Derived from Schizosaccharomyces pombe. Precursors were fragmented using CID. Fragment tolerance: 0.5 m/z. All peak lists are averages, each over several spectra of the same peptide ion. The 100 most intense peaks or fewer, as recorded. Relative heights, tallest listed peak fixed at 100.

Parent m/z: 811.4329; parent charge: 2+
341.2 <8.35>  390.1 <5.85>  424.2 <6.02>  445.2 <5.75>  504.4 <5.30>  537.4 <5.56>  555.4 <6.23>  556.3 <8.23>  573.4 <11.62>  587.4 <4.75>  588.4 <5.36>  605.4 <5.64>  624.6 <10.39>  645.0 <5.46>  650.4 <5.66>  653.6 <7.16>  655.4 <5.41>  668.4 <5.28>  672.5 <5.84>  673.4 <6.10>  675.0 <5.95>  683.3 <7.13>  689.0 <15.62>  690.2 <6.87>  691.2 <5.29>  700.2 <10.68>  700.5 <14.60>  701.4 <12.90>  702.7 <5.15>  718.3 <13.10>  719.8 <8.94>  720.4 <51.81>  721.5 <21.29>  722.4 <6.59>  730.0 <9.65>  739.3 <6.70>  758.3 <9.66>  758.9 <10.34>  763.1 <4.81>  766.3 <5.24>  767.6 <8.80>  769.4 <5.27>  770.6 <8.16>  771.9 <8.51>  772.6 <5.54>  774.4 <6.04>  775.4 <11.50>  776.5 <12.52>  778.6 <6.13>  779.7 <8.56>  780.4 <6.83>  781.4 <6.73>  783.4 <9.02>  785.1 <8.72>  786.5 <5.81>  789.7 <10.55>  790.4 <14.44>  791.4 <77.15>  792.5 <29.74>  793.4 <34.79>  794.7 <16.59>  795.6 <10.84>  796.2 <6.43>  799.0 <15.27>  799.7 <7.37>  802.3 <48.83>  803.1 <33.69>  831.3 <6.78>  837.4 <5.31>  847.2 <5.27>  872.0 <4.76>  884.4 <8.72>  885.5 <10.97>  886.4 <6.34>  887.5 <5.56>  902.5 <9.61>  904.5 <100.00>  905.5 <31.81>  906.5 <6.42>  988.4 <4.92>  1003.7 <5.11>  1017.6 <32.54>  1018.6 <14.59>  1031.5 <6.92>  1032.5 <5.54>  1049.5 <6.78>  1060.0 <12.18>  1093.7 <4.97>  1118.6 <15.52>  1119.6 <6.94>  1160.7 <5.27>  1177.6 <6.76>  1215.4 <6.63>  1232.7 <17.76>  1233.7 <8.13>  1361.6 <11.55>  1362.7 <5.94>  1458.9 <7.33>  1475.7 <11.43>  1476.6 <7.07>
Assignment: YPENTILAFQQAVK (confidence 99%)
PTMs: none
Molecular formula: C75H116N18O22
Calculated monoisotopic mass: 1620.8512 Da
Intensity explained: 52%
Cleavages seen: 11 of 13
Source protein: Phosphatidylglycerol phospholipase C (SPAC4D7.02c, O14169)
Location: 44-57
Taxon: Schizosaccharomyces pombe
Order taken from the database: Q11-V13
Assignments: 445.2 y4, 573.4 y5, 720.4 y6, 791.4 y7, 904.5 y8, 1017.6 y9, 1118.6 y10, 1232.7 y11, 1361.6 y12, 730.0 y13²⁺, 390.1 b3, 718.3 b6, 831.3 b7, 902.5 b8, 1049.5 b9, 1177.6 b10, 1475.7 b13, 555.4 y5-H2O, 556.3 y5-NH3, 774.4 y7-NH3, 884.4 b8-H2O, 885.5 b8-NH3, 1031.5 b9-H2O, 802.3 precursor-H2O²⁺, 721.5 y6+i, 792.5 y7+i, 886.4 b8-NH3+i, 905.5 y8+i, 1018.6 y9+i, 1119.6 y10+i, 1233.7 y11+i, 1362.7 y12+i, 1476.6 b13+i